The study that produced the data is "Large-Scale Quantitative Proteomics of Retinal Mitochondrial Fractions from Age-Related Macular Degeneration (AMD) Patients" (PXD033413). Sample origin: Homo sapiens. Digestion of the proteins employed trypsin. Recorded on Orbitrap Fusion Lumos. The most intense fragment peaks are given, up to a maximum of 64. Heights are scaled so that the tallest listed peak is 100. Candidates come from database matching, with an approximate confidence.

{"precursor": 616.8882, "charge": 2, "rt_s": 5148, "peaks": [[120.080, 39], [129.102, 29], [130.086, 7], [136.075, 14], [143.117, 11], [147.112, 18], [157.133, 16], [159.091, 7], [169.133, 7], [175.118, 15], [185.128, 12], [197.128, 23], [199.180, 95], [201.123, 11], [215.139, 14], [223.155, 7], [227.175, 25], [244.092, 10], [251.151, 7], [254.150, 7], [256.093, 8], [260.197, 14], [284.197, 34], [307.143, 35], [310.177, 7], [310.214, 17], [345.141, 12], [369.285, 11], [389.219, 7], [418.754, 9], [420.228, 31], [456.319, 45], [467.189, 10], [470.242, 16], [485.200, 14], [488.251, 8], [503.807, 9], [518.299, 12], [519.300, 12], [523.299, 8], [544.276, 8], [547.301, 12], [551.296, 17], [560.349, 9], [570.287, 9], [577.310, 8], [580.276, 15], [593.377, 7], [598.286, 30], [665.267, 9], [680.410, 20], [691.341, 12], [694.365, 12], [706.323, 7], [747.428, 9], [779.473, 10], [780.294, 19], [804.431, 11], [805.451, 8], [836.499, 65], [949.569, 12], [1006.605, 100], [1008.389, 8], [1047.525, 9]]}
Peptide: LIGLGVSHPVLK
Probability: 0.99
Formula: C58H101N15O14
Precursor error: -2.8 ppm
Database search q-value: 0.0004
Cleavage: one end was not made by the enzyme
Annotated peaks:
* 129.102 = y1-H2O+
* 130.086 = y1-NH3+
* 147.112 = y1+
* 169.133 = int. PV-CO
* 197.128 = int. PV
* 199.180 = a2+
* 227.175 = b2+
* 260.197 = y2+
* 284.197 = b3+
* 310.214 = int. PVL
* 418.754 = y8++
* 456.319 = y4+
* 503.807 = y10++
* 560.349 = y11++
* 593.377 = y5+
* 680.410 = y6+
* 779.473 = y7+
* 836.499 = y8+
* 1006.605 = y10+